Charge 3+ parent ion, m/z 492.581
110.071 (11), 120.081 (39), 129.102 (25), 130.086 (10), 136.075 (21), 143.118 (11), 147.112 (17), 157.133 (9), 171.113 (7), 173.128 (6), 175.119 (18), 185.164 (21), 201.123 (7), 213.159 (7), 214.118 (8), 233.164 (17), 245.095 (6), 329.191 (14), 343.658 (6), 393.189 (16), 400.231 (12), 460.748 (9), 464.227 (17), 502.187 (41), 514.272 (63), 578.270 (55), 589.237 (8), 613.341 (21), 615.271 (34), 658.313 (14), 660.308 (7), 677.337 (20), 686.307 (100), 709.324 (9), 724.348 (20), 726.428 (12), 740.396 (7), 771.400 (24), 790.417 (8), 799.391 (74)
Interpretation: RDDDIALVNAAM[Oxidation]R
Estimated confidence: near certain
Mods: oxidation on M12
Molecular formula: C59H102N20O22S
Calculated mass: 1474.7198 Da
Share of listed intensity explained: 70%
Backbone bonds with an ion: 9 of 12
Species: Marchantia polymorpha
Precursor neutral mass: 1474.721 Da
Peak labels:
y1	175.119
y3	393.189
y4	464.227
y5	578.270
y6	677.337
y7	790.417
y12++	660.308
b4	502.187
b5	615.271
b6	686.307
b6++	343.658
b7	799.391
y3-CH4SO	329.191
y4-CH4SO	400.231
y5-CH4SO	514.272
y6-CH4SO	613.341
a6	658.313
a7	771.400
LV-CO internal	185.164
LV internal	213.159
VN internal	214.118

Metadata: The biological material was derived from Marchantia polymorpha. Sample details: run type: fraction series; material: thallus with rhizoids; pooled conditions: Tak-1, Tak-2, Mpfer-1, Mpmri-1; extract: strong cation exchange fractionation; fraction: SCX fraction 7. Digestion of the proteins employed trypsin. MS instrument: Q Exactive Plus | fragmentation: HCD.